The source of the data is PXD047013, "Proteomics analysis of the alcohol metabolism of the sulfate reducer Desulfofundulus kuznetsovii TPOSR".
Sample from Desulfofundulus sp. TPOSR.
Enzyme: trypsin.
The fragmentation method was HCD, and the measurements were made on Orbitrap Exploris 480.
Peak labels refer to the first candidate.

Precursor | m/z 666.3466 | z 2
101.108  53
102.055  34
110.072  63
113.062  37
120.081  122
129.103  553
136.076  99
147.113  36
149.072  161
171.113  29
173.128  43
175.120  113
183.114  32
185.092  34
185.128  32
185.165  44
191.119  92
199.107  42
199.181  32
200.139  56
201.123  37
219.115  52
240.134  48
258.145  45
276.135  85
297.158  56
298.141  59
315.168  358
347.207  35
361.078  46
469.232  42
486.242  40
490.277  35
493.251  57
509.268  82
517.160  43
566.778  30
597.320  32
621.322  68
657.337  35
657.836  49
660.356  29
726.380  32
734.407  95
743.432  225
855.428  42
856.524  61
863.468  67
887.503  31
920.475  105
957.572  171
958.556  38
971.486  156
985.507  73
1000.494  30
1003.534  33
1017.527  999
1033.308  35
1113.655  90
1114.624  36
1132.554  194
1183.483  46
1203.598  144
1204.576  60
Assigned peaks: 1017.53 y9; 315.17 b3; 1132.55 y10; 1203.60 y11; 175.12 y1; 920.48 y8; 734.41 y6; 509.27 y9++; 621.32 y5; 298.14 b3-NH3; 200.14 b2; 297.16 b3-H2O; 101.11 a1; 657.84 p-NH3++; 490.28 y4; 657.34 p-H2O++; 102.06 imm E; 185.13 internal AL; 183.11 b2-NH3; 1000.49 y9-NH3; 566.78 y10++
Suggested sequence: KADPGELMMALR, probability 99%
Chemical formula: C56H98N16O17S2 | Calculated monoisotopic mass: 1330.6737 Da | Error: +3.7 ppm | Explained intensity: 46% | Backbone bonds with an ion: 8 of 11 | Protein: Quinone-modifying oxidoreductase subunit QmoC (SAMN02745219_03062, A0A1M6L5C9) | Protein positions: 80-91 | Stretches of unproven order: G5-E6, M9-L11